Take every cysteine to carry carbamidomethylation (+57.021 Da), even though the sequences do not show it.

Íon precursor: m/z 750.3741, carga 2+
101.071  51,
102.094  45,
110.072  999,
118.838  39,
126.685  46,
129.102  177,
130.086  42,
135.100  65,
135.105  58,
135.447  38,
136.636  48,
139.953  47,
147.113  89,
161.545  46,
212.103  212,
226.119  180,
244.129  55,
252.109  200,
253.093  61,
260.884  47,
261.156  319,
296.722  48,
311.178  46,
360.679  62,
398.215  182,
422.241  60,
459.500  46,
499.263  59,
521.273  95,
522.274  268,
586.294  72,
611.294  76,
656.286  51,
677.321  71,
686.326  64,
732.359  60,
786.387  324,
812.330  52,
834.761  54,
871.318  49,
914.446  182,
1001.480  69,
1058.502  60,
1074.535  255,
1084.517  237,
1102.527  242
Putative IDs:
1. NCRELLQSTHNK (prob. 99%)
Modified residues: only the fixed ones
Formula: C60H102N22O21S
Monoisotopic mass: 1498.7311 Da
Explained intensity: 66%
Bond coverage: 6 of 11
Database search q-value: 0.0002
From protein: Small ribosomal subunit protein mS29 (Dap3, Q9ER88)
Order taken from the database: N1-L6
Peaks accounted for: 110.07: immonium H | 786.39: b6 | 261.16: y2 | 1074.54: a9 | 1102.53: b9 | 1084.52: b9-H2O | 252.11: internal HN | 914.45: b7 | 398.22: y3 | 129.10: y1-H2O | 147.11: y1 | 611.29: b10-H2O 2+ | 586.29: y5 | 677.32: b11 2+ | 1001.48: b8 | 499.26: y4 | 244.13: y2-NH3 | 101.07: immonium Q | 656.29: b5-NH3 | 130.09: y1-NH3

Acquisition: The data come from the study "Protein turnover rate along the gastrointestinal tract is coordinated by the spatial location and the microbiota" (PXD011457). The sample was taken from Mus musculus. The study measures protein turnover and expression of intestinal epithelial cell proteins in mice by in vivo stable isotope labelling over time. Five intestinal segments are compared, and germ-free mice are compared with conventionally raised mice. The sample: fraction: SAX fraction pH 11. Proteins were cut into peptides with trypsin. Fragmentation type: HCD.